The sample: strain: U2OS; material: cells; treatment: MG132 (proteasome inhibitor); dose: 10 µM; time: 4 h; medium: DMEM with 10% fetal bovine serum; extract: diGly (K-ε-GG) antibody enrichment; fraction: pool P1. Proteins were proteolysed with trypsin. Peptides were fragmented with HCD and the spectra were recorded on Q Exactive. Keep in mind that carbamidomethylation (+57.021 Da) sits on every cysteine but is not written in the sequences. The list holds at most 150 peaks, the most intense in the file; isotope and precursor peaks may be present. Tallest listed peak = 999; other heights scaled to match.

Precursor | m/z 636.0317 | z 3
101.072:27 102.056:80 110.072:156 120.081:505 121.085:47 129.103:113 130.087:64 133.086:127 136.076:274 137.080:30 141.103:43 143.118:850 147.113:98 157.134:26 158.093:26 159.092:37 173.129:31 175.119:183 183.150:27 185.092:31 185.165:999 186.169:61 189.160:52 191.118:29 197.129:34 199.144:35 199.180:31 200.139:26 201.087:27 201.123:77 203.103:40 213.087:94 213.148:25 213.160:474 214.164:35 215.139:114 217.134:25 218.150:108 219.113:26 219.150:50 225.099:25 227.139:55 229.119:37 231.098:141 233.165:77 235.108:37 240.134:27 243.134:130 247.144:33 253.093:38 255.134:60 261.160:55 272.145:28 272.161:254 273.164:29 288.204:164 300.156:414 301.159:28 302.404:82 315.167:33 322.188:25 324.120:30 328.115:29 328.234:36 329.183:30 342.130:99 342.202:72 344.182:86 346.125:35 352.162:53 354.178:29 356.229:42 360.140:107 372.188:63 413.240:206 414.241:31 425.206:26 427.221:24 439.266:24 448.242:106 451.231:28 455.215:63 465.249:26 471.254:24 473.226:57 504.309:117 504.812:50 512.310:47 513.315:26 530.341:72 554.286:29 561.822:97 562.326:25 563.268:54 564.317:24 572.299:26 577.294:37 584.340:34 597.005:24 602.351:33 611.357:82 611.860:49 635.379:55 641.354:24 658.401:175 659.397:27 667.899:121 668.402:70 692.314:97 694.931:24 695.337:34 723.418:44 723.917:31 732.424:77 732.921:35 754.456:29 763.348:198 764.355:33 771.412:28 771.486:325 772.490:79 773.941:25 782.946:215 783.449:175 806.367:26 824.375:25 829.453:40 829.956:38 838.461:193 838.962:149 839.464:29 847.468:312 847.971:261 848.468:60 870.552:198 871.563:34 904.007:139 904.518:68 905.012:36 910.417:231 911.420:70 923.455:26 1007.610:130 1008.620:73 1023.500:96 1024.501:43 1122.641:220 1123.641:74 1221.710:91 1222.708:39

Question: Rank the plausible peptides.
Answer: VLETELVDHVLQK(+114.04)LR
Probability: 99%

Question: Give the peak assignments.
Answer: imm Q at 101.072; imm E at 102.056; imm H at 110.072; y1-NH3 at 158.093; y1 at 175.119; a2 at 185.165; a2 13C at 186.169; int(ET-CO) at 203.103; int(ET-H2O) at 213.087; b2 at 213.160; b2 13C at 214.164; int(LE-CO) at 215.139; int(DH-CO) at 225.099; int(ET) at 231.098; int(LE) at 243.134; int(DH) at 253.093; y2 at 288.204; int(K(+114.04)L-CO) at 328.234; int(ETE-H2O) at 342.130; b3 at 342.202; int(LET) at 344.182; int(VDH) at 352.162; int(K(+114.04)L) at 356.229; int(ETE) at 360.140; int(VDHV) at 451.231; int(LVDH) at 465.249; int(LETE) at 473.226; y7^2 at 504.309; y7^2 13C at 504.812; y3 at 530.341; b5-H2O at 554.286; y8^2 at 561.822; y8^2 13C at 562.326; b5 at 572.299; y9-H2O^2 at 602.351; y9^2 at 611.357; y9^2 13C at 611.860; y4 at 658.401; y10^2 at 667.899; y10^2 13C at 668.402; y11-H2O^2 at 723.418; y11-H2O^2 13C at 723.917; y11^2 at 732.424; y11^2 13C at 732.921; y5-NH3 at 754.456; y5 at 771.486; y5 13C at 772.490; y12-H2O^2 at 773.941; y12^2 at 782.946; y12^2 13C at 783.449; y13-H2O^2 at 838.461; y13-H2O^2 13C at 838.962; y13-H2O^2 13C2 at 839.464; y13^2 at 847.468; y13^2 13C at 847.971; y13^2 13C2 at 848.468; y6 at 870.552; y6 13C at 871.563; y14^2 at 904.007; y7 at 1007.610; y7 13C at 1008.620; y8 at 1122.641; y8 13C at 1123.641; y9 at 1221.710; y9 13C at 1222.708